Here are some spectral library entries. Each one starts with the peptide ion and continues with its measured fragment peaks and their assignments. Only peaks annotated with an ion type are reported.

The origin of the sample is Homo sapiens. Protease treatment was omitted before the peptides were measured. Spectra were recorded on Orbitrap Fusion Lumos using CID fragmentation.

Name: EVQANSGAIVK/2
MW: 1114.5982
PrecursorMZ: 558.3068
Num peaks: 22
246.181 44 y2
339.166 100 b3-H2O
357.177 14 b3
359.266 25 y3
410.203 52 b4-H2O
435.245 32 y9-H2O++
435.741 30 y9-NH3++
444.250 72 y9++
487.324 41 y5
524.247 37 b5-H2O
542.255 6 b5
574.355 92 y6
611.278 32 b6-H2O
671.372 12 y7-NH3
688.398 95 y7
739.336 29 b8-H2O
759.436 85 y8
852.422 48 b9-H2O
870.436 5 b9
887.496 44 y9
951.489 68 b10-H2O
969.499 24 b10
Match probability: 99%